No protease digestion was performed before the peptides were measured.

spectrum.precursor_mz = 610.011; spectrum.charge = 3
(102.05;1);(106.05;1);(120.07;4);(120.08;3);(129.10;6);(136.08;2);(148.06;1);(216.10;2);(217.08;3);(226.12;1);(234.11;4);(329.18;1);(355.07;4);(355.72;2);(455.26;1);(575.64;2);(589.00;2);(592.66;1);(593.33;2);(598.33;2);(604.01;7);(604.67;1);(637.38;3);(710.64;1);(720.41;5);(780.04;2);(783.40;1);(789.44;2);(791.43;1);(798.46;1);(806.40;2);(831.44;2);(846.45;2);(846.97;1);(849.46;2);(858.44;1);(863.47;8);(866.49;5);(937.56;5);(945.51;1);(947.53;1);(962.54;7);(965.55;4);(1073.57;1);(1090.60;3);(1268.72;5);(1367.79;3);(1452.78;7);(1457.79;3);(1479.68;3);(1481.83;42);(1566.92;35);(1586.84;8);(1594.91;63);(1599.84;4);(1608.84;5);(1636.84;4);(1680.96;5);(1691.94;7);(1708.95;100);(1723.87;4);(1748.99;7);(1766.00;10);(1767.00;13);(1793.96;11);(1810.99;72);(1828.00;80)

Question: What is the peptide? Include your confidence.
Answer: [-17.0265]-QRAKGITQVFRVNLNT (prob. 0.99)

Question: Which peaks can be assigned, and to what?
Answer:
m/z 120.07: y1
m/z 234.11: y2
m/z 863.47: y7
m/z 962.54: y8
m/z 1090.60: y9
m/z 637.38: b6
m/z 866.49: b8
m/z 965.55: b9
m/z 1268.72: b11
m/z 1367.79: b12
m/z 1481.83: b13
m/z 1594.91: b14
m/z 1708.95: b15
m/z 102.05: y1-H2O
m/z 216.10: y2-H2O
m/z 217.08: y2-NH3
m/z 329.18: y3-H2O
m/z 846.45: y7-NH3
m/z 945.51: y8-NH3
m/z 1073.57: y9-NH3
m/z 720.41: b7-H2O
m/z 849.46: b8-NH3
m/z 789.44: b14-NH3(2+)
m/z 1691.94: b15-NH3
m/z 937.56: a9
m/z 1566.92: a14
m/z 1680.96: a15
m/z 604.01: precursor-H2O(3+)
m/z 120.08: Imm-F

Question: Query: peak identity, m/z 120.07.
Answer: The peak at m/z 120.07 belongs to y1, i.e. the last residue (T), charge 1+.

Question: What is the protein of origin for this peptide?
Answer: LOC790811 protein (LOC790811, B0JYQ3), residues 89 to 104 (shared; other genes: 6).

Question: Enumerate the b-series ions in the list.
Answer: b6, b8, b9, b11, b12, b13, b14 and b15.

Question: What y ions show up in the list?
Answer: y1, y2, y7, y8 and y9.